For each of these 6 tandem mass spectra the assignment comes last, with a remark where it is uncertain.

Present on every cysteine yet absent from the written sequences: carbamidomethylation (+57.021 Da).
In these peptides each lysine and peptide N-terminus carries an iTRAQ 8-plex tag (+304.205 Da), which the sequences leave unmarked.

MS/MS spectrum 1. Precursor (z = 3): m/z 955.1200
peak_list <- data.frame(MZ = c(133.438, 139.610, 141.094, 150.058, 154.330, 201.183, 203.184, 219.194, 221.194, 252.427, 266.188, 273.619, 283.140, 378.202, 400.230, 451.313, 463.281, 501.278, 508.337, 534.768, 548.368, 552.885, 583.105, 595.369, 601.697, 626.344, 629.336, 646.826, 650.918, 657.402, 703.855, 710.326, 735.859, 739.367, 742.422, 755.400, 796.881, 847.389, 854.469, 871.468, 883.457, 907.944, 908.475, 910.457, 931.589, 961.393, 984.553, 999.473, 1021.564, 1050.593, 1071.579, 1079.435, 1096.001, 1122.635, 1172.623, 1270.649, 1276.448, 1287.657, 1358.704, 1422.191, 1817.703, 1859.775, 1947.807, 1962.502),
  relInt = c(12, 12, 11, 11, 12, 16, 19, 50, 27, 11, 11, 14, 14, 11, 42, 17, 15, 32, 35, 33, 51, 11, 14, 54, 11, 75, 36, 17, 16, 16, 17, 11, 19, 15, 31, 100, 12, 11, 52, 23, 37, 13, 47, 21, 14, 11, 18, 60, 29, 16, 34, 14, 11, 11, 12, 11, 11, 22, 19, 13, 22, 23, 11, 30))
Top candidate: no peptide assigned

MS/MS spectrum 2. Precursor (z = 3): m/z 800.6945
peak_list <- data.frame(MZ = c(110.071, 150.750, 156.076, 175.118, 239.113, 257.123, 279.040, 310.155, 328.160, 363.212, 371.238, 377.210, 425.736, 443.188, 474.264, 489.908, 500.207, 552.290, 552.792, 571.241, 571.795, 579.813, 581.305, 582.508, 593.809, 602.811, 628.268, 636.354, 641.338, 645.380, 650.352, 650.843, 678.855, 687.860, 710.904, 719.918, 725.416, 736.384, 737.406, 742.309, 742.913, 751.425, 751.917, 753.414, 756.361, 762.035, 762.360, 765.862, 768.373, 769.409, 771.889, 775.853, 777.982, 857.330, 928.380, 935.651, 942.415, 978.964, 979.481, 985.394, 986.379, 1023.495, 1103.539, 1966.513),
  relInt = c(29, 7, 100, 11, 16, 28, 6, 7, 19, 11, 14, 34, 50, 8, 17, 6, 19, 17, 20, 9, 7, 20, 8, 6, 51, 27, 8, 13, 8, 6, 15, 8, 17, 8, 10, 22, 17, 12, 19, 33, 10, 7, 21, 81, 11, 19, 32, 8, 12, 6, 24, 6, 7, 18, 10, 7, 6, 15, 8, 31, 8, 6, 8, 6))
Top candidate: RYEPPSS(+79.97)TLGADGGGAGDATH, 75%; RYEPPS(+79.97)STLGADGGGAGDATH, 20%
Assigned peaks, assuming the first:
m/z 110.071: immonium H
m/z 156.076: y1
m/z 239.113: y2-H2O
m/z 257.123: y2
m/z 310.155: y3-H2O
m/z 328.160: y3
m/z 377.210: b3(2+)
m/z 425.736: b4(2+)
m/z 443.188: y4
m/z 474.264: b5(2+)
m/z 500.207: y5
m/z 552.290: b7-H3PO4(2+)
m/z 552.792: b7-H3PO4(2+) 13C
m/z 571.241: y6
m/z 602.811: b8-H3PO4(2+)
m/z 628.268: y7
m/z 687.860: b10-H3PO4(2+)
m/z 725.416: a3
m/z 736.384: b3-NH3
m/z 742.309: y9
m/z 753.414: b3
m/z 857.330: y10
m/z 928.380: y11
m/z 942.415: b16-NH3(2+)
m/z 985.394: y12
m/z 1023.495: b19-H3PO4(2+)

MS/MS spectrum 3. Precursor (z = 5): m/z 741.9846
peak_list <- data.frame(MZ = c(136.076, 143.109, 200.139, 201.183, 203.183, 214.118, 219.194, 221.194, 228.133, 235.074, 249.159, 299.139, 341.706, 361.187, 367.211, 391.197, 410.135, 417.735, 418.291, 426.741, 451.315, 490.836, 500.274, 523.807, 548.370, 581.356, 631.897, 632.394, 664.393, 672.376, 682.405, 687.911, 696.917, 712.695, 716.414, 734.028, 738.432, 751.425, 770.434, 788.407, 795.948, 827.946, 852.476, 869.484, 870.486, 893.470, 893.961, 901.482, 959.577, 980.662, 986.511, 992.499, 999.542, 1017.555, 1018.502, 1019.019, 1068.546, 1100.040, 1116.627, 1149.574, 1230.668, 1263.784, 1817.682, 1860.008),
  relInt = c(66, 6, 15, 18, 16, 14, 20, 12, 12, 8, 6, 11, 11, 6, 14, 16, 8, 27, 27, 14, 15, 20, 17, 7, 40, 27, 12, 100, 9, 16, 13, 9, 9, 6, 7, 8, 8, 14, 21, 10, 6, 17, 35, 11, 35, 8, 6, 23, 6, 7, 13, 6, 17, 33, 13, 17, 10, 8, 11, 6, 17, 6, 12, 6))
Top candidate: LYTSTFVNLYYSM(+15.99)FDM(+15.99)EPADKPK with an M+1 precursor, 99%
Formula: C149[13C]21H258N35[15N]3O49S2; Calculated monoisotopic mass: 3703.8922 Da; Share of listed intensity explained: 72%; Backbone bonds with an ion: 17 of 22
Assigned peaks:
m/z 136.076: immonium Y
m/z 200.139: int NL-CO
m/z 214.118: int VN
m/z 228.133: int NL
m/z 235.074: int SM(+15.99)
m/z 361.187: int FVN
m/z 391.197: int NLY
m/z 410.135: int M(+15.99)FD
m/z 418.291: b1
m/z 451.315: y1
m/z 490.836: y3(2+)
m/z 548.370: y2
m/z 581.356: b2
m/z 632.394: y6(2+)
m/z 664.393: b3-H2O
m/z 682.405: b3
m/z 687.911: y7-H2O(2+)
m/z 696.917: y7(2+)
m/z 716.414: int PADK
m/z 738.432: y8-CH4SO(2+)
m/z 751.425: b4-H2O
m/z 770.434: y8(2+)
m/z 795.948: y9-CH4SO(2+)
m/z 827.946: y9(2+)
m/z 852.476: b5-H2O
m/z 869.484: y10-CH4SO(2+)
m/z 870.486: b5
m/z 901.482: y10(2+)
m/z 980.662: y3
m/z 986.511: y12-CH4SO(2+)
m/z 999.542: b6-H2O
m/z 1017.555: b6
m/z 1018.502: y12(2+)
m/z 1019.019: y12(2+) 13C
m/z 1100.040: y13(2+)
m/z 1116.627: b7
m/z 1230.668: b8
m/z 1263.784: y6

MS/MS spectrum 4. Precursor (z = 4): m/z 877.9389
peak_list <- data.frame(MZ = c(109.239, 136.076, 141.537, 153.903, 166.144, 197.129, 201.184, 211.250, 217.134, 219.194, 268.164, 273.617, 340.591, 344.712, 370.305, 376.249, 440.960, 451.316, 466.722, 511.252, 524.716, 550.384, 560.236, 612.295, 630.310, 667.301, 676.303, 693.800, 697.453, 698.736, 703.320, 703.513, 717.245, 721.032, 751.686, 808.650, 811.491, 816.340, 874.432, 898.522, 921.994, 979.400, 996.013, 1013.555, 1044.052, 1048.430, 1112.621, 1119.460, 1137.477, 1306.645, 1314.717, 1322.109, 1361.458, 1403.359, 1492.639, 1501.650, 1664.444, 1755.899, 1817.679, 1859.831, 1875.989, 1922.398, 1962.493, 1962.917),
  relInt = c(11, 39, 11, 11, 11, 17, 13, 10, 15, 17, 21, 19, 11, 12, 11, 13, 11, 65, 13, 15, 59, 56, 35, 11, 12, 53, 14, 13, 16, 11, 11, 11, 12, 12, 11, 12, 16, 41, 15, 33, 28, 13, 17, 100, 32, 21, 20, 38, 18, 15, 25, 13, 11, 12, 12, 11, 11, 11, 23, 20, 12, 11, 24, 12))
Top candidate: ASS(+79.97)GEYSALTAPFPSTGSVTTVDSNFVK, 50%; AS(+79.97)SGEYSALTAPFPSTGSVTTVDSNFVK, 35%; ASSGEY(+79.97)SALTAPFPSTGSVTTVDSNFVK, 10%
Assigned peaks, assuming the first:
m/z 136.076: immonium Y
m/z 376.249: b1
m/z 451.316: y1
m/z 550.384: y2
m/z 697.453: y3
m/z 811.491: y4
m/z 816.340: b5
m/z 898.522: y5
m/z 921.994: y15(2+)
m/z 979.400: b6
m/z 1013.555: y6
m/z 1044.052: y17(2+)
m/z 1048.430: b7-H2O
m/z 1112.621: y7
m/z 1119.460: b8-H2O
m/z 1137.477: b8
m/z 1314.717: y9

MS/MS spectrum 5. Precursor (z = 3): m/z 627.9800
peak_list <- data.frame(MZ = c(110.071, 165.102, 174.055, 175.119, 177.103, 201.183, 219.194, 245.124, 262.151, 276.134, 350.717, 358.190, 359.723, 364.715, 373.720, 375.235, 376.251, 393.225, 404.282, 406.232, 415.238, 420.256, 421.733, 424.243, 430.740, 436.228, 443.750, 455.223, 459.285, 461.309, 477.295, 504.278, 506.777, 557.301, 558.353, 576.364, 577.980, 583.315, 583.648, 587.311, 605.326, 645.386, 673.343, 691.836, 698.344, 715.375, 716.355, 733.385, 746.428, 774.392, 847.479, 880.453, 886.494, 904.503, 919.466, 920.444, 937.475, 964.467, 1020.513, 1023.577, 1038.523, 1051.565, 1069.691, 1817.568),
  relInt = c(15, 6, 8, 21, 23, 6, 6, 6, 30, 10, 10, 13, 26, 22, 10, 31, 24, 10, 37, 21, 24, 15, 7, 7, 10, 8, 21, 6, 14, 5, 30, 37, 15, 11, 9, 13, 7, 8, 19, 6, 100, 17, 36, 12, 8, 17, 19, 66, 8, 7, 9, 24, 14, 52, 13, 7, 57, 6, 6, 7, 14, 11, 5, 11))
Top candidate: ATVS(+79.97)TTGFQTEISR, 85%; ATVST(+79.97)TGFQTEISR, 10%
Formula: C70[13C]7H129N21[15N]O30P; Calculated monoisotopic mass: 1880.9188 Da; Share of listed intensity explained: 58%; Backbone bonds with an ion: 12 of 13
Assigned peaks, assuming the first:
m/z 175.119: y1
m/z 245.124: y2-NH3
m/z 262.151: y2
m/z 276.134: int FQ
m/z 358.190: y6-H2O(2+)
m/z 375.235: y3
m/z 376.251: b1
m/z 459.285: b2-H2O
m/z 477.295: b2
m/z 504.278: y4
m/z 558.353: b3-H2O
m/z 576.364: b3
m/z 587.311: y5-H2O
m/z 605.326: y5
m/z 645.386: b4-H3PO4
m/z 715.375: y6-H2O
m/z 716.355: y6-NH3
m/z 733.385: y6
m/z 746.428: b5-H3PO4
m/z 847.479: b6-H3PO4
m/z 880.453: y7
m/z 904.503: b7-H3PO4
m/z 919.466: y8-H2O
m/z 920.444: y8-NH3
m/z 937.475: y8
m/z 1020.513: y9-H2O
m/z 1038.523: y9
m/z 1051.565: b8-H3PO4

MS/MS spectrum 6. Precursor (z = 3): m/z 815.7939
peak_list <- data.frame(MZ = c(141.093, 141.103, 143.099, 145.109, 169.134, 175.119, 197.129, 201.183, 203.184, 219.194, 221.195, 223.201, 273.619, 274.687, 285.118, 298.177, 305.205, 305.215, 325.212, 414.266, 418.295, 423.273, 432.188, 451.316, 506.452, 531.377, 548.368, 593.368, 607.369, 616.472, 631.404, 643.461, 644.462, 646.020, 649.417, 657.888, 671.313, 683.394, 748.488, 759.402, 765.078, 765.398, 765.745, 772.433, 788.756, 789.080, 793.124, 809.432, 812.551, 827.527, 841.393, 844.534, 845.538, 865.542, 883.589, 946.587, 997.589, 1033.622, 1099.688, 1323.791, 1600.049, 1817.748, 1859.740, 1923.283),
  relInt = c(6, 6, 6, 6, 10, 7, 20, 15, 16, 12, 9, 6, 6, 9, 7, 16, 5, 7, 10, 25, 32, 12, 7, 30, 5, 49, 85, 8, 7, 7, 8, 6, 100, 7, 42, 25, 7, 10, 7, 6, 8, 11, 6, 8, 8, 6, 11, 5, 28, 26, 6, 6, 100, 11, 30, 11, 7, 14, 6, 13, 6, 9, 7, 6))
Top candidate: IIIPAAFS(+79.97)NTSTPVTPK, 95%; IIIPAAFSNT(+79.97)STPVTPK, 5%
Formula: C95[13C]14H182N25[15N]2O33P; Calculated monoisotopic mass: 2444.3541 Da; Share of listed intensity explained: 67%; Backbone bonds with an ion: 12 of 16
Assigned peaks, assuming the first:
m/z 169.134: int PV-CO
m/z 197.129: int PV
m/z 274.687: y2(2+)
m/z 298.177: int TPV
m/z 305.215: tag ion
m/z 325.212: y3(2+)
m/z 414.266: y5-H2O(2+)
m/z 418.295: b1
m/z 423.273: y5(2+)
m/z 451.316: y1
m/z 531.377: b2
m/z 548.368: y2
m/z 616.472: a3
m/z 631.404: y3-H2O
m/z 644.462: b3
m/z 649.417: y3
m/z 748.488: y4
m/z 812.551: b5
m/z 827.527: y5-H2O
m/z 845.538: y5
m/z 883.589: b6
m/z 946.587: y6
m/z 1033.622: y7
m/z 1099.688: b8-H3PO4

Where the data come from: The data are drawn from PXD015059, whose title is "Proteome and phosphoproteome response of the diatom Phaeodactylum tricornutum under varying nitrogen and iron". The biological material was derived from Phaeodactylum tricornutum. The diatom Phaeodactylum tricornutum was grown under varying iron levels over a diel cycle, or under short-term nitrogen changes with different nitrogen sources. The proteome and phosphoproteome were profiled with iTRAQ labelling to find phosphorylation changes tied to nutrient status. The instrument used was LTQ Orbitrap Velos.